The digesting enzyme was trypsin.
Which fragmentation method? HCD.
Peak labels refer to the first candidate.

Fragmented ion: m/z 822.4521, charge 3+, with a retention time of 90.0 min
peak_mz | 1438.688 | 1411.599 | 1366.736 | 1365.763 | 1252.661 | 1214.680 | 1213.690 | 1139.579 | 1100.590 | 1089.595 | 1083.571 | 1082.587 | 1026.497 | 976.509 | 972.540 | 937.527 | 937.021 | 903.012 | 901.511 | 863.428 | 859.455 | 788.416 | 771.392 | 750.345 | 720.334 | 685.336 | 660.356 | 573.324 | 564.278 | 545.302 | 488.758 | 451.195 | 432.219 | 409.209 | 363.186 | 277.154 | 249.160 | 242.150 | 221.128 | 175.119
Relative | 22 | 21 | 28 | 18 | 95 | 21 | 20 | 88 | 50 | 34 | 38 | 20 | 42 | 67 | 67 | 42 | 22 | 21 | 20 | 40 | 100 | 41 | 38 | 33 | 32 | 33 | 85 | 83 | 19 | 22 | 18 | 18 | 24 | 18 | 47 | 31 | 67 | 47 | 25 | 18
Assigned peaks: y3 +SEK (363.186), y5 +PL (573.324), y6 +S (660.356), y7 +Q (788.416), y8 +A (859.455), y9 +L (972.540), y10 +Q (1100.590), y11 +I (1213.690), b2 +LY (277.154), b9 (1026.497), b10 +L (1139.579), b11 +L (1252.661), b12 +I (1365.763), y7-NH3 (771.392), y10-H2O (1082.587), y10-NH3 (1083.571), a2 (249.160), internal IQ (242.150), internal PSEH (451.195), internal PSEHI (564.278)
Candidate peptides:
1. LYPSEHIADLLIQLAQSPLSEK: near certain, 99%
Mods: none
Chemical formula: C112H181N27O35
Precursor error: +5.3 ppm
Explained intensity: 64%
Bonds covered: 11 of 21
Peptide ends: one end was not made by the enzyme
Residues whose order the peaks leave open: L1-Y2, P3-D9, P18-L19, S20-K22